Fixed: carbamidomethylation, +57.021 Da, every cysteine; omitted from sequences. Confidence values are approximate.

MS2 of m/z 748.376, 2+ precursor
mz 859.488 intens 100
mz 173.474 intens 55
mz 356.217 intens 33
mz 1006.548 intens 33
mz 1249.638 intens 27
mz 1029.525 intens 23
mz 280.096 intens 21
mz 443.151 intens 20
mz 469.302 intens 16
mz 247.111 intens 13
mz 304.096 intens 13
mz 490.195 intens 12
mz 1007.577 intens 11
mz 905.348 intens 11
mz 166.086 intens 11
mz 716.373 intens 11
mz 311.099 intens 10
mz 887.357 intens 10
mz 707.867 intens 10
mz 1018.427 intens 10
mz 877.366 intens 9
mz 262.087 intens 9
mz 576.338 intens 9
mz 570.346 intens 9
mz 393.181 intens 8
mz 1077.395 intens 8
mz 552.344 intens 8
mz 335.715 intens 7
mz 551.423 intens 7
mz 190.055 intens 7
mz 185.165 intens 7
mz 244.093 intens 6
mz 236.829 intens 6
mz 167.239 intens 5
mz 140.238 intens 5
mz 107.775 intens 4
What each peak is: 247.111 -> b2; 490.195 -> b4; 576.338 -> y5; 716.373 -> parent-CH4SO^2+; 859.488 -> y8; 1006.548 -> y9; 1249.638 -> y11
Ranking:
1. VM[Oxidation]NEFPSVQVTTK (confidence 90%)
Calculated monoisotopic mass: 1494.7388 Da | Explained intensity: 36% | Bond coverage: 4 of 12 | Protein match: HMG box protein (SJAG_02223, B6K1W0) | Organism: Schizosaccharomyces japonicus | Measured neutral mass: 1494.737 Da

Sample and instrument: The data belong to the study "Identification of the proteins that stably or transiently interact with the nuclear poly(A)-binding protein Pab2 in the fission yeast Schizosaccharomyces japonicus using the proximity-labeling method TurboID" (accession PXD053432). Sampled organism(s): Schizosaccharomyces japonicus. The sample: material: vegetative cells; genotype: Pab2-TurboID fusion; treatment: bait: Pab2-TurboID proximity labeling; extract: streptavidin enrichment of biotinylated proteins. Proteins were subjected to digestion with trypsin. Fragment spectra were generated by HCD and measured on Orbitrap Fusion.